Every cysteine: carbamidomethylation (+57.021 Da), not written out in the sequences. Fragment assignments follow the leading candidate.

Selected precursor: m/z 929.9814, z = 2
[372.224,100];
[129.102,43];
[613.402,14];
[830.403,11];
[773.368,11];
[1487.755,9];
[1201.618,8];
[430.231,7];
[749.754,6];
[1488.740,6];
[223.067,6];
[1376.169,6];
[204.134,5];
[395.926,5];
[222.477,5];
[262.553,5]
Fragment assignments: y2 (204.134), y4 (372.224), y6 (613.402), y11 (1201.618), b4 (430.231), b7 (773.368), y1-H2O (129.102)
Match: ATKEEVDSEAWKLPAGK
ID confidence: probable
Other possibilities: -
Formula: C82H131N21O28
Theoretical neutral mass: 1857.9472 Da
Explained intensity: 76%
Cleavages seen: 6 of 16
Neutral mass: 1857.948 Da
Order taken from the database: A1-E4, E5-V6, S8-W11, K12-L13, P14-A15, G16-K17

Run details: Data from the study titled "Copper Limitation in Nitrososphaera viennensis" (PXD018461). Species sampled: Nitrososphaera viennensis EN76. Experimental condition: strain: EN76; material: cells; treatment: copper limitation (TETA chelator); time: 13 days; extract: TRIzol protein extract. Cleaved with trypsin. The instrument was Q Exactive Plus. The peak lists were processed by MaxQuant, which moves fragments of known charge to their 1+ m/z.